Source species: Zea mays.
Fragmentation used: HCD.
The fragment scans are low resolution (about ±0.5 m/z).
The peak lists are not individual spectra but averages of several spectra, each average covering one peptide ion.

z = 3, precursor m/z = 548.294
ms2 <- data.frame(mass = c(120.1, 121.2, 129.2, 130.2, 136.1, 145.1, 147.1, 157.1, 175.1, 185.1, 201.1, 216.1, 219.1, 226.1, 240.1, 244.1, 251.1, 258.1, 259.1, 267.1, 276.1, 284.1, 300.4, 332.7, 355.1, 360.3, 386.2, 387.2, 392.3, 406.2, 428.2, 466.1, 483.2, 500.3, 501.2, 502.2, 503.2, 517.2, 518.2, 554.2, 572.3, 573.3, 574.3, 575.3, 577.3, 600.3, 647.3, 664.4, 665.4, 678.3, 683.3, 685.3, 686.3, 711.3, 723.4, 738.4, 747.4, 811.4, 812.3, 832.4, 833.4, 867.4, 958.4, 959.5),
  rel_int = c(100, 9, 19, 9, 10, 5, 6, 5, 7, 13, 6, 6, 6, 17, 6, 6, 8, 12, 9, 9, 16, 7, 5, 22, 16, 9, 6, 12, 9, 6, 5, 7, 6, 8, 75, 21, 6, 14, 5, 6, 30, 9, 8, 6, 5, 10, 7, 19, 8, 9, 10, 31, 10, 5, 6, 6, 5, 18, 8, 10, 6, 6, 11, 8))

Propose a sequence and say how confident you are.
KFIQM[Oxidation]FFLAPQEK - almost certain, 99%

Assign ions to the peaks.
120.1 F immonium; 129.2 y1-H2O; 147.1 y1; 251.1 y4²⁺; 258.1 b2-H2O or y2-H2O; 276.1 y2; 332.7 b5²⁺; 386.2 y3-H2O; 387.2 y3-NH3; 406.2 b6²⁺; 483.2 y4-H2O; 500.3 b4-NH3; 501.2 y4; 502.2 y4 isotope; 517.2 b4; 518.2 b4 isotope; 554.2 y5-H2O; 572.3 y5; 573.3 y5 isotope; 647.3 b5-NH3; 664.4 b5; 665.4 b5 isotope; 685.3 y6; 686.3 y6 isotope; 811.4 b6; 812.3 b6 isotope; 832.4 y7; 833.4 y7 isotope; 958.4 b7; 959.5 b7 isotope

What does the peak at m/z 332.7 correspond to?
At m/z 332.7: b5²⁺, corresponding to the first 5 residues (KFIQM), charge 2+.

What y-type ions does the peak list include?
y1, y2, y4, y5, y6 and y7.

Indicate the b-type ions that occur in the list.
b4, b5, b6 and b7.